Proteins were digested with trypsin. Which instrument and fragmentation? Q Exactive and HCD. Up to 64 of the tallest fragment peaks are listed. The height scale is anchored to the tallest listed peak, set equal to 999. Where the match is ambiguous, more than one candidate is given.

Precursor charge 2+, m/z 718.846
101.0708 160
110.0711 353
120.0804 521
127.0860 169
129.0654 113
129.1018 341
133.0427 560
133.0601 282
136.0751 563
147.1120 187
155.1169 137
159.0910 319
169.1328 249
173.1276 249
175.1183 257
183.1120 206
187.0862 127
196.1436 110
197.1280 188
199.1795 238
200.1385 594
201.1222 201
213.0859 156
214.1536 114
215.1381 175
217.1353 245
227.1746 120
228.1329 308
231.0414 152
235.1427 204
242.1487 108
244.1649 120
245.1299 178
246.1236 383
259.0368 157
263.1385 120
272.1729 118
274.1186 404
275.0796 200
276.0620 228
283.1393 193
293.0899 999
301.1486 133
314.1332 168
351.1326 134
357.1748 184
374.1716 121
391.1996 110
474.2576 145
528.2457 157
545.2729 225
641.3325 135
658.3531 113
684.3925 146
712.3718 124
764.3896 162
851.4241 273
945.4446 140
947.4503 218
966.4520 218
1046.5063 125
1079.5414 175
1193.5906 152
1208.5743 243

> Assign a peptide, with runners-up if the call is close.
- LMEK(carb)IAQSSLC(cam)N (prob. 0.90)

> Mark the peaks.
133.0601: y1, 293.0899: y2, 245.1299: b2, 374.1716: b3, 545.2729: b4, 658.3531: b5, 275.0796: y2-H2O, 276.0620: y2-NH3, 528.2457: b4-NH3, 641.3325: b5-NH3, 712.3718: b6-NH3, 217.1353: a2, 101.0708: imm(Q), 133.0427: imm(C(cam))

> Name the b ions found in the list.
b2, b3, b4 and b5.

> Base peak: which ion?
Peak at m/z 293.0899, assigned y2: the last 2 residues (CN), charge 1+.